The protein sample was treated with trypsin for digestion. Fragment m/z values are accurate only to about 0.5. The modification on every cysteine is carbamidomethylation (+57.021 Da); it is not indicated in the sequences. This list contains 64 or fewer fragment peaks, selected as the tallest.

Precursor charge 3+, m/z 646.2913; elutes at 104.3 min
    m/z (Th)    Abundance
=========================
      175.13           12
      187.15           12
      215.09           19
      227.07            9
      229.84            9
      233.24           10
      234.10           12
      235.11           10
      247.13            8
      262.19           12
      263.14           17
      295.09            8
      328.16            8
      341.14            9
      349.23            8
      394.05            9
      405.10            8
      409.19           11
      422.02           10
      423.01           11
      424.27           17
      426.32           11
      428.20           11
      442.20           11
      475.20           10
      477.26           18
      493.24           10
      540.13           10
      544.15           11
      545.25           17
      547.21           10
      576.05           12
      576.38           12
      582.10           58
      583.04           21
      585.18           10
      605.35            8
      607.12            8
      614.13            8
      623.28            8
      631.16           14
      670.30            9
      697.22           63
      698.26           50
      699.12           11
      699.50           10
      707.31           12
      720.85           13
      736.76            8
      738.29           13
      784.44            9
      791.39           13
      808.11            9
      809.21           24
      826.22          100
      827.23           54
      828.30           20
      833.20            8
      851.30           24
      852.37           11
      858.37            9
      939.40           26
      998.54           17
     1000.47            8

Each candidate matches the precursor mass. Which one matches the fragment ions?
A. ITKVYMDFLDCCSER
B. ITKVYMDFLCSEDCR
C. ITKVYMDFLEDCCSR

It is C, ITKVYMDFLEDCCSR.

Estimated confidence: 99%
Ion assignments: y1 (175.13); a2 (187.15); b2 (215.09); y2 (262.19); y3 (422.02); b4-H2O (424.27); b7++ (426.32); b4 (442.20); y4 (582.10); y4 isotope (583.04); b5 (605.35); y5 (697.22); y6-NH3 (809.21); y6 (826.22); y6 isotope (827.23); b7 (851.30); b7 isotope (852.37); y7 (939.40); b8 (998.54)